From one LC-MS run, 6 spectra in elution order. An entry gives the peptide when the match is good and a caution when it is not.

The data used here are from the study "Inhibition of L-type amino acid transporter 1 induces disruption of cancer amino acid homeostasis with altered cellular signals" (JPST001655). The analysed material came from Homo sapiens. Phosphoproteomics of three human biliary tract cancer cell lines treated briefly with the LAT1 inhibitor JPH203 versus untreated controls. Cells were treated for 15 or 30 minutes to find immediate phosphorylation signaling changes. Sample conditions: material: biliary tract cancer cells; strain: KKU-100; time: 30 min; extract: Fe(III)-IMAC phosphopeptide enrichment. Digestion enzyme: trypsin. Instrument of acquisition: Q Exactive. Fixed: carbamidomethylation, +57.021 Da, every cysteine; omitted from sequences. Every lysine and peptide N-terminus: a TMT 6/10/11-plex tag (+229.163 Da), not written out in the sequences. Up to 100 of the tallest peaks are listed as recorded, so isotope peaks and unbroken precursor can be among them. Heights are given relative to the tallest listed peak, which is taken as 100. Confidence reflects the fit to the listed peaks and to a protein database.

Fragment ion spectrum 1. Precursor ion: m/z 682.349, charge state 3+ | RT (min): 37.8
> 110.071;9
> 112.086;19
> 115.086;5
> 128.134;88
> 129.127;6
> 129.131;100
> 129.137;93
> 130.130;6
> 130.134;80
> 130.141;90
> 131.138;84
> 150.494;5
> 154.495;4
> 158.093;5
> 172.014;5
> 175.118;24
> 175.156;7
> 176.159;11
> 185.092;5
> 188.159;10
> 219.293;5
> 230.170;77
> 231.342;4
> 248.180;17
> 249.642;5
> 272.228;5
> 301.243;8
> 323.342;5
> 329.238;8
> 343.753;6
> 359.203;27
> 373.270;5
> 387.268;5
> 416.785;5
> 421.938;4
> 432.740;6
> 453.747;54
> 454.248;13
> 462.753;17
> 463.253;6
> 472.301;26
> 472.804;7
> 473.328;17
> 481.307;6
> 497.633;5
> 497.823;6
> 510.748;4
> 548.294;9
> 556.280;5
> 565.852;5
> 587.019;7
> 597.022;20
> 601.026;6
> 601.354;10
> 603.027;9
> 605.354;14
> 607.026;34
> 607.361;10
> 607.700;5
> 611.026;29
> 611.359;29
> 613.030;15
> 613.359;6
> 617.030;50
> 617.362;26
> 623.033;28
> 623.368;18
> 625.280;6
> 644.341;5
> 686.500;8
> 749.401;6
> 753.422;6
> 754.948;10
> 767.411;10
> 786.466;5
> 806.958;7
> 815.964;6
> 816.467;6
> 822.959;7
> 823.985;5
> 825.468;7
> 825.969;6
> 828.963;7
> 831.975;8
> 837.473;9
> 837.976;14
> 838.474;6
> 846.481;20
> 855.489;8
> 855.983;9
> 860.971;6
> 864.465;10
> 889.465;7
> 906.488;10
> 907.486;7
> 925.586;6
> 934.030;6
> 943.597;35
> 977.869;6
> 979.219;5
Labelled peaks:
y1 +R 175.118
y3 +PS 359.203
b1 +V 329.238
b2 +K 686.500
b2++ 343.753
b3++ +S 387.268
y1-NH3 158.093
y5-H3PO4 556.280
y8-H3PO4 906.488
y8-H3PO4++ 453.747
b5-H3PO4 943.597
b5-H3PO4++ 472.301
a1 301.243
imm(R-NH3) 112.086
tag ion 230.170
tag reporter 128.134
tag reporter 129.127
tag reporter 129.131
tag reporter 129.137
tag reporter 130.130
tag reporter 130.134
tag reporter 130.141
tag reporter 131.138
y8-H3PO4++ isotope 454.248
b5-H3PO4++ isotope 472.804
y8-H3PO4 isotope 907.486
Match: VKSST(+79.97)PPRQS(+79.97)PSR
Chance of being right: 85%
Alternatives: VKSS(+79.97)TPPRQS(+79.97)PSR, probability 5%
The site of the modification is ambiguous.
Modified residues: phosphorylation on T5 and phosphorylation on S10 | Chemical formula: C75[13C]8H145N23[15N]2O30P2 | Bonds covered: 5 of 12 | From protein: Serine/arginine repetitive matrix protein 2 (SRRM2, Q9UQ35)

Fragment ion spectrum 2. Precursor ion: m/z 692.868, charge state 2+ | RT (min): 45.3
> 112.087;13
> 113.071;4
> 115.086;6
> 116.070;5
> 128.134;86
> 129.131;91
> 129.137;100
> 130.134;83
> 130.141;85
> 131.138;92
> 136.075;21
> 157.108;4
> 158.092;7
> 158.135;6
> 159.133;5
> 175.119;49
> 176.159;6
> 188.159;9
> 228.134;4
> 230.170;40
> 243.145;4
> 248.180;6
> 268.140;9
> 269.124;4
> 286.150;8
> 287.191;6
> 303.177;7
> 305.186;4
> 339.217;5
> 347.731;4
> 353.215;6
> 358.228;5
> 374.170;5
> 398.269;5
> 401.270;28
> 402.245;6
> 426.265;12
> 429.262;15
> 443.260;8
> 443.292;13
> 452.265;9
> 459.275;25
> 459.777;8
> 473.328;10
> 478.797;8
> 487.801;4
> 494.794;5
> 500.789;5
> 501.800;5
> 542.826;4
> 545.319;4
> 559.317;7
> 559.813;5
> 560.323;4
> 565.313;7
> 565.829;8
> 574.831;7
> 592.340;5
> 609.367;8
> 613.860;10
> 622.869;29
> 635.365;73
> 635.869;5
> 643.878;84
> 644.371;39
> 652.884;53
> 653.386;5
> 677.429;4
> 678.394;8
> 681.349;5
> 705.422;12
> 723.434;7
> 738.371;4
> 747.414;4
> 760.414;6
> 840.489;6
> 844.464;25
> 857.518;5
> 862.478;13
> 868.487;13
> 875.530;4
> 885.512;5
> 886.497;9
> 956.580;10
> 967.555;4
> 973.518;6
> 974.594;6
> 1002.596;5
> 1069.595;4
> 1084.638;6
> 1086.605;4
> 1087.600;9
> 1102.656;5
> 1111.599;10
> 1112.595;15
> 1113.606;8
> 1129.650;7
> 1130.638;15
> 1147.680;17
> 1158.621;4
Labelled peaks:
y1 +R 175.119
y2 +Q 303.177
y3 +V 402.245
y4 +Y 565.313
y5 +L 678.394
b1 +G 287.191
b2 +R 443.292
y1-H2O 157.108
y1-NH3 158.092
y2-NH3 286.150
y6-H3PO4 747.414
y7-H3PO4 844.464
y8-H3PO4++ 500.789
b2-NH3 426.265
b4-H3PO4 609.367
b4-H3PO4++ 305.186
b6-H3PO4 885.512
b6-H3PO4++ 443.260
precursor-H3PO4++ 643.878
imm(R-NH3) 112.087
imm(Y) 136.075
tag ion 230.170
tag reporter 128.134
tag reporter 129.131
tag reporter 129.137
tag reporter 130.134
tag reporter 130.141
tag reporter 131.138
Match: GRPS(+79.97)LYVQR
Chance of being right: 99%
Modified residues: phosphorylation on S4 | Chemical formula: C55[13C]4H99N17[15N]O18P | Bonds covered: 7 of 8 | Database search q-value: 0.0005 | From protein: Mitotic interactor and substrate of PLK1 (MISP, Q8IVT2)

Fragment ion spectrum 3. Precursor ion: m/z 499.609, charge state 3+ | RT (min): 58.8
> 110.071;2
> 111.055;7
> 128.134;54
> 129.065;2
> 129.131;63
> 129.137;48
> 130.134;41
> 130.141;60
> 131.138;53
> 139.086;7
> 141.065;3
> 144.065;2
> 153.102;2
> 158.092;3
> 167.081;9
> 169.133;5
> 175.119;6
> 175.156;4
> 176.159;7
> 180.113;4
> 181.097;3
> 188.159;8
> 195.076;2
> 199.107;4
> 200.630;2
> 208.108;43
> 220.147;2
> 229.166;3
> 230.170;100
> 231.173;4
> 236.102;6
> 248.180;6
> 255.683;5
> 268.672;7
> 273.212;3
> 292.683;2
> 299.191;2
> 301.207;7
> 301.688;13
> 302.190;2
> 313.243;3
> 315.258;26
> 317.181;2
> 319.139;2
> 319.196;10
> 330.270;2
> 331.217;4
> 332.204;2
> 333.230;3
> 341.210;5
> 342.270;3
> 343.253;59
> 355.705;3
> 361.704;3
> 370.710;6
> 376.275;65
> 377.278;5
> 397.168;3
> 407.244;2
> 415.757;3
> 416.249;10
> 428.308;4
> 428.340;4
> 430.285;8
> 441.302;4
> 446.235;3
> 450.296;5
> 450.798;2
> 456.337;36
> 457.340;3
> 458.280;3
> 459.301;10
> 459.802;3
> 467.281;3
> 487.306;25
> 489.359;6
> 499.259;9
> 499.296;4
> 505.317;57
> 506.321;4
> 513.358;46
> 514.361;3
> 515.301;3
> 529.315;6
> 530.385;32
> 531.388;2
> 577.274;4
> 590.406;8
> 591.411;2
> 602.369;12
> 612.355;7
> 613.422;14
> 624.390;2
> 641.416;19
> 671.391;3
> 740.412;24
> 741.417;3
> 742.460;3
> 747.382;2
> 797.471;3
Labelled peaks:
y1 +K 376.275
y2 +E 505.317
y3 +P 602.369
y3++ 301.688
b1 +I 343.253
b2 +L 456.337
b3 +G 513.358
b4 +Q 641.416
y2-H2O 487.306
y3-H2O++ 292.683
y4-H3PO4 671.391
b4-NH3 624.390
b6-H3PO4 797.471
a1 315.258
a2 428.340
a4 613.422
tag ion 230.170
tag reporter 128.134
tag reporter 129.131
tag reporter 129.137
tag reporter 130.134
tag reporter 130.141
tag reporter 131.138
tag ion isotope 231.173
y3++ isotope 302.190
y1 isotope 377.278
b2 isotope 457.340
y2 isotope 506.321
b3 isotope 514.361
Match: ILGQSS(+79.97)PEK
Chance of being right: 70%
Alternatives: ILGQS(+79.97)SPEK, probability 25%
The site of the modification is ambiguous.
From protein: AT-rich interactive domain-containing protein 4A (ARID4A, P29374)

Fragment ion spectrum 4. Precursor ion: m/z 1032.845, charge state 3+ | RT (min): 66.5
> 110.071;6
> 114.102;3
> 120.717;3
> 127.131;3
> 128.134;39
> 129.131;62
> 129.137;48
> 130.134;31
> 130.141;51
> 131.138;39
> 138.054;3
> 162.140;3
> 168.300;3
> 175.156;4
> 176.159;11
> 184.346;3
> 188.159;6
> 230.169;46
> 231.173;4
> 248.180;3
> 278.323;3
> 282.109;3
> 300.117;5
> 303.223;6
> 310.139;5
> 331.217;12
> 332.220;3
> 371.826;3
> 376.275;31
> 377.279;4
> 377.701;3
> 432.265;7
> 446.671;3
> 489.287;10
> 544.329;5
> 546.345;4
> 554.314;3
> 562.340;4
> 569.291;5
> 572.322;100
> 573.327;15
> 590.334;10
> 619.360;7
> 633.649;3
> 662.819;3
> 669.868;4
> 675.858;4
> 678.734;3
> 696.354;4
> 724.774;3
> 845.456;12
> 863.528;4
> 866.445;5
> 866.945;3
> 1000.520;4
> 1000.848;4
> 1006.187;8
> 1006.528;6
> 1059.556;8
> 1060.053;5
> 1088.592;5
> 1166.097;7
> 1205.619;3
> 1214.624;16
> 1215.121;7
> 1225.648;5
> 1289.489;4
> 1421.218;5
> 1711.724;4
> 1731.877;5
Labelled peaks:
y1 +K 376.275
y3 +QD 619.360
y5 +PE 845.456
y7 +SR 1088.592
y8 +H 1225.648
y9++ +L 669.868
y12 +TYE 1731.877
y12++ 866.445
y16++ 1059.556
b1 +T 331.217
b2 +T 432.265
b3 +G 489.287
b4-H3PO4 572.322
a1 303.223
PDS-H2O internal 282.109
PDS internal 300.117
PPD internal 310.139
imm(H) 110.071
tag ion 230.169
tag reporter 127.131
tag reporter 128.134
tag reporter 129.131
tag reporter 129.137
tag reporter 130.134
tag reporter 130.141
tag reporter 131.138
tag ion isotope 231.173
b1 isotope 332.220
y1 isotope 377.279
b4-H3PO4 isotope 573.327
y12++ isotope 866.945
y16++ isotope 1060.053
Match: TTGT(+79.97)PPDSSLVTYELHSRPEQDK
Chance of being right: 75%
Alternatives: TTGTPPDS(+79.97)SLVTYELHSRPEQDK, probability 15%; TTGTPPDSS(+79.97)LVTYELHSRPEQDK, probability 5%
The site of the modification is ambiguous.
From protein: Dynactin subunit 2 (DCTN2, Q13561)

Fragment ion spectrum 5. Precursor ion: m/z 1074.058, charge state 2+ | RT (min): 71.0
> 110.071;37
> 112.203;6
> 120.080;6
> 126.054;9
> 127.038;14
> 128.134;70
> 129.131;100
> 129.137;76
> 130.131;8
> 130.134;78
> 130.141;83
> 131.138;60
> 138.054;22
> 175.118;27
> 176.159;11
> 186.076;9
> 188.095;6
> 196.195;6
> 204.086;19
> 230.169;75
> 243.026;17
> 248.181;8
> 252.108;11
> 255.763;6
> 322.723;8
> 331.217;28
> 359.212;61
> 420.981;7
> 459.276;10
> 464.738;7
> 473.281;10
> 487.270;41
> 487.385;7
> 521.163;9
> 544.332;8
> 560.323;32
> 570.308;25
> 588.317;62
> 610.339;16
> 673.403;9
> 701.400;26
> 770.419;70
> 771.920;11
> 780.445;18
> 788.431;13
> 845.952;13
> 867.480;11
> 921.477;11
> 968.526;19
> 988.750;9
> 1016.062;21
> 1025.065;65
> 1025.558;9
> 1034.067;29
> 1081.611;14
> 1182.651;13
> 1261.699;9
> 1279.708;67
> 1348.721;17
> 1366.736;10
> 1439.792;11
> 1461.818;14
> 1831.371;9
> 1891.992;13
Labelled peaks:
y1 +R 175.118
y4 +NIA 473.281
y5 +H 610.339
y7 +GL 780.445
y8 +S 867.480
y9 +T 968.526
y10 +I 1081.611
y11 +T 1182.651
y12 +P 1279.708
b1 +E 359.212
b2 +Q 487.270
b3 +T 588.317
b4 +L 701.400
y12-H2O 1261.699
y13-H3PO4 1348.721
y14-H3PO4 1461.818
b3-H2O 570.308
b5-H3PO4 770.419
b12-H3PO4 1439.792
b14-H3PO4++ 845.952
a1 331.217
a2 459.276
a3 560.323
a4 673.403
precursor-H3PO4++ 1025.065
HN internal 252.108
imm(H) 110.071
tag ion 230.169
tag reporter 128.134
tag reporter 129.131
tag reporter 129.137
tag reporter 130.131
tag reporter 130.134
tag reporter 130.141
tag reporter 131.138
precursor-H3PO4++ isotope 1025.558
Match: EQTLS(+79.97)PTITSGLHNIAR
Chance of being right: 65%
Alternatives: EQTLSPT(+79.97)ITSGLHNIAR, probability 20%; EQTLSPTIT(+79.97)SGLHNIAR, probability 10%
The site of the modification is ambiguous.
From protein: Protein transport protein Sec31A (SEC31A, O94979)

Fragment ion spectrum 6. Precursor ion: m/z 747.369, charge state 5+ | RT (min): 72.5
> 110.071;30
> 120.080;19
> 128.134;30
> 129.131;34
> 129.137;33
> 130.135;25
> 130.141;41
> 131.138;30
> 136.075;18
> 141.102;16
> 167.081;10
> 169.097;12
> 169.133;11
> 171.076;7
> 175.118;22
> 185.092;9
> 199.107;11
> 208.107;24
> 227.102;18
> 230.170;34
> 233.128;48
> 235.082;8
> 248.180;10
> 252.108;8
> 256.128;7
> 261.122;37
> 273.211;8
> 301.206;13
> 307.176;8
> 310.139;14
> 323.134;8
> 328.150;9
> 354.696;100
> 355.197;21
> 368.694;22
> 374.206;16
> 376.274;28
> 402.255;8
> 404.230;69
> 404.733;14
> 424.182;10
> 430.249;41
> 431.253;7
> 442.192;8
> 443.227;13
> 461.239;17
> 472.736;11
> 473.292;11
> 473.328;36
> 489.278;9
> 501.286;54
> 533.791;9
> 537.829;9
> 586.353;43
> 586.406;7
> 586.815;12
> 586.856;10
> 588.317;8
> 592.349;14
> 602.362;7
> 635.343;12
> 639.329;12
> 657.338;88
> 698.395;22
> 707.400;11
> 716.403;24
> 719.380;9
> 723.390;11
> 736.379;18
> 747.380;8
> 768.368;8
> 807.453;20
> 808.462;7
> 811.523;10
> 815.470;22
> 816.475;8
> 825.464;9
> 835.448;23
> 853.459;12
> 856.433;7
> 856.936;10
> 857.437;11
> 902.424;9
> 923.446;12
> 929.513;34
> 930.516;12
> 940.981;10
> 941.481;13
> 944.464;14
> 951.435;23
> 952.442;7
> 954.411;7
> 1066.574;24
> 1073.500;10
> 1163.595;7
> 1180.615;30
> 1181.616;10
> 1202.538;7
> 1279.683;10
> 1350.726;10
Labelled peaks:
y1 +R 175.118
y4 +TNV 489.278
y5 +L 602.362
y6 +N 716.403
y7 +V 815.470
y8 +N 929.513
y9 +H 1066.574
y9++ 533.791
y10 +N 1180.615
y11 +V 1279.683
y12 +A 1350.726
y13++ +S 719.380
y16++ +SST 856.936
y18++ +PA 940.981
b1 +A 301.206
b2 +E 430.249
b3 +A 501.286
b4 +S 588.317
b7 +S(+79.97)PV 951.435
y6-H2O 698.395
y10-NH3 1163.595
b5-H3PO4 657.338
b7-H3PO4 853.459
a1 273.211
a2 402.255
a3 473.292
a7 923.446
PAS internal 256.128
PET-H2O internal 310.139
PET internal 328.150
PYL internal 374.206
PETN internal 442.192
PYLS internal 461.239
imm(H) 110.071
imm(Y) 136.075
tag ion 230.170
tag reporter 128.134
tag reporter 129.131
tag reporter 129.137
tag reporter 130.135
tag reporter 130.141
tag reporter 131.138
b2 isotope 431.253
y7 isotope 816.475
y16++ isotope 857.437
y8 isotope 930.516
y18++ isotope 941.481
b7 isotope 952.442
y10 isotope 1181.616
Match: AEASS(+79.97)PVPYLSPETNPASSTSAVNHNVNLTNVR
Chance of being right: 98%
Modified residues: phosphorylation on S5 | Chemical formula: C153[13C]4H252N44[15N]O58P | Bonds covered: 18 of 32 | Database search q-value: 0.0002 | From protein: Tight junction protein 1 (TJP1, Q07157)